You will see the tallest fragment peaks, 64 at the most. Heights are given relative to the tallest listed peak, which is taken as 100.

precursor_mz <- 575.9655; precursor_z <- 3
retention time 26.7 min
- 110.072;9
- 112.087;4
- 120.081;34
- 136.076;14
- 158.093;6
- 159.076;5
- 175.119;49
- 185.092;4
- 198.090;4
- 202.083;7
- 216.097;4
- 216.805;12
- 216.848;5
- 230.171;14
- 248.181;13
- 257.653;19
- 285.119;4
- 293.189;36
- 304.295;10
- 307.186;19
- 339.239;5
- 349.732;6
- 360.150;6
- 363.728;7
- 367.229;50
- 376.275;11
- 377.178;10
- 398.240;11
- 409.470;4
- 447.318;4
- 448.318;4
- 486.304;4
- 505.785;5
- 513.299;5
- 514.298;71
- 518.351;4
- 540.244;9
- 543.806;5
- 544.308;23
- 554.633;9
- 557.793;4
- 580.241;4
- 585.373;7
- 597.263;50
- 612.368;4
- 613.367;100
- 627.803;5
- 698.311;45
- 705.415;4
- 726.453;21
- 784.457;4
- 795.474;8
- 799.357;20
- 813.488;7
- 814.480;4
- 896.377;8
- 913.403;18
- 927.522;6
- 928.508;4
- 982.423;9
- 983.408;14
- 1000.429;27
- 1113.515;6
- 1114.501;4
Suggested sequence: (tmt)-HFVISNTTGYSDR
Confidence: very high, 99%
Molecular formula: C73[13C]4H117N20[15N]O24 | Precursor error: +3.6 ppm | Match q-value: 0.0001 | Organism: Rattus norvegicus | Precursor neutral mass: 1724.875 Da
Fragment ions:
110.072 → immonium H
112.087 → immonium R-NH3
120.081 → immonium F
136.076 → immonium Y
158.093 → y1-NH3
159.076 → internal-TG
175.119 → y1
202.083 → internal-SN
216.097 → internal-NT
230.171 → whole tag
257.653 → b2^2
307.186 → b3^2
339.239 → a1
360.150 → y3-NH3
363.728 → b4^2
367.229 → b1
377.178 → y3
398.240 → b5-H2O^2
486.304 → a2
505.785 → b7-H2O^2
514.298 → b2
540.244 → y4
580.241 → y5-NH3
585.373 → a3
597.263 → y5
613.367 → b3
698.311 → y6
726.453 → b4
795.474 → b5-H2O
799.357 → y7
813.488 → b5
896.377 → y8-NH3
913.403 → y8
927.522 → b6
982.423 → y9-H2O
983.408 → y9-NH3
1000.429 → y9
1113.515 → y10

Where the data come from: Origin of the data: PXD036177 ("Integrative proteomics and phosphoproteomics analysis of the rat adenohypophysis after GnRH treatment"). The sample under study is from Rattus norvegicus. Sample conditions: material: adenohypophysis; multiplexed conditions: negative control and GnRH (gonadorelin) treated. Digestion protease: trypsin. MS instrument: Q Exactive HF | fragmentation: HCD.